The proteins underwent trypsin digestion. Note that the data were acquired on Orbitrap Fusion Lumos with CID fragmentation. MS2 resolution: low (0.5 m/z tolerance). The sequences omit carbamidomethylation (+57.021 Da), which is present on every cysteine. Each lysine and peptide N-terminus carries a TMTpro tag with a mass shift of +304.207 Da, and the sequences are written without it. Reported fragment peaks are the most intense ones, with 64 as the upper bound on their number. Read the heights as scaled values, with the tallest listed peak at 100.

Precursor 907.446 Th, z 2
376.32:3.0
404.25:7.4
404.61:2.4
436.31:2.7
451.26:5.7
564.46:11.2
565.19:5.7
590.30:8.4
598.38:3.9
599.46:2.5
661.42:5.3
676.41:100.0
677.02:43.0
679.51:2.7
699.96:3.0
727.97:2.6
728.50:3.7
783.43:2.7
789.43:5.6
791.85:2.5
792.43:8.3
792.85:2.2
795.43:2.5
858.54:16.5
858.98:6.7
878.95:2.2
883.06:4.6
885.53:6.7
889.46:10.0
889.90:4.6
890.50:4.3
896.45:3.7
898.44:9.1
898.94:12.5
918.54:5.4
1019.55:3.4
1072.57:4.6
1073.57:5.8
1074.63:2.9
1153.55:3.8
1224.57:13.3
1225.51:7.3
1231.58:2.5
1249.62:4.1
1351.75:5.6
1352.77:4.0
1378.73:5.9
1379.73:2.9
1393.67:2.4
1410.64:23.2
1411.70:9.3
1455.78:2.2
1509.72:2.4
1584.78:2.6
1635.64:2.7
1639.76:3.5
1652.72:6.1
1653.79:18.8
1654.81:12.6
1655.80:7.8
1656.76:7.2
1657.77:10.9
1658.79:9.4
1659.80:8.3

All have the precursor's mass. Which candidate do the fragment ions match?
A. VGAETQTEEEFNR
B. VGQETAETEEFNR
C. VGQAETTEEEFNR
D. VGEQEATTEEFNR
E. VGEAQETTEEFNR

It is E, VGEAQETTEEFNR.

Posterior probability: 99%
Peak labels:
m/z 376.32: a1
m/z 404.25: b1
m/z 436.31: y3
m/z 565.19: y4
m/z 590.30: b3
m/z 661.42: b4
m/z 676.41: y5-18
m/z 677.02: y11^2+
m/z 789.43: b5
m/z 795.43: y6
m/z 896.45: y7
m/z 898.44: precursor-18^2+
m/z 918.54: b6
m/z 1019.55: b7
m/z 1153.55: y9
m/z 1224.57: y10
m/z 1225.51: y10 M+1
m/z 1231.58: b9-18
m/z 1249.62: b9
m/z 1378.73: b10
m/z 1379.73: b10 M+1
m/z 1393.67: y12-17
m/z 1410.64: y12
m/z 1411.70: y12 M+1
m/z 1639.76: b12